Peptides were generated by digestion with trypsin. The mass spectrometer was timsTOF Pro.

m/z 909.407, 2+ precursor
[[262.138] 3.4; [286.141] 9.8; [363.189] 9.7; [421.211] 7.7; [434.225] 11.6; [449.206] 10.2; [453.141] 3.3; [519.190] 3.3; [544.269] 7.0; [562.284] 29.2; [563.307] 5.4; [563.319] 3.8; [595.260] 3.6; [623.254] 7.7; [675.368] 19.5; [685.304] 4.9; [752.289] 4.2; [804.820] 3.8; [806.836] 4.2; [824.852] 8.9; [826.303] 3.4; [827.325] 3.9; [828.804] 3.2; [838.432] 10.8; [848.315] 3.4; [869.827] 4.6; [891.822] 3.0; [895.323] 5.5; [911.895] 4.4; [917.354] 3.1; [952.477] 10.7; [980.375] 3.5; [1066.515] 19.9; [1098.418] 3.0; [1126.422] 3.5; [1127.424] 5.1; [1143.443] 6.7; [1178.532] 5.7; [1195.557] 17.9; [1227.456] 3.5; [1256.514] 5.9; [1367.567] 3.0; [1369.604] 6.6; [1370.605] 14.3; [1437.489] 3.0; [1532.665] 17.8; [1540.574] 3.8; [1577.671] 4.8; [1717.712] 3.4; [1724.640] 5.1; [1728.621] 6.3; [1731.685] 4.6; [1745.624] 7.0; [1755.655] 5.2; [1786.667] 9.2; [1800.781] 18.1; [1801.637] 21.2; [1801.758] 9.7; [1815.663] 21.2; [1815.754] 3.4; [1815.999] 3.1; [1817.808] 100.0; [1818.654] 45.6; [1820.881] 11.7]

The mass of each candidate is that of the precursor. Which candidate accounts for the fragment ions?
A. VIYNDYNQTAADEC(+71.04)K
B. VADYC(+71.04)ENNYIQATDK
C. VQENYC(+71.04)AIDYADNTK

Select B (VADYC(+71.04)ENNYIQATDK). Compare the matched b and y ions: 0 for A, 19 for B and 0 for C.

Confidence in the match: high
Fragment annotation:
  262.138 y2
  286.141 b3
  363.189 y3
  421.211 a4
  434.225 y4
  449.206 b4
  453.141 internal DYC(+71.04)
  544.269 y5-H2O
  562.284 y5
  623.254 b5
  675.368 y6
  685.304 y11 2+
  752.289 b6
  838.432 y7
  848.315 b7-H2O
  952.477 y8
  980.375 b8
  1066.515 y9
  1126.422 b9-NH3
  1143.443 b9
  1178.532 y10-NH3
  1195.557 y10
  1256.514 b10
  1367.567 b11-NH3
  1369.604 y11
  1532.665 y12
  1817.808 parent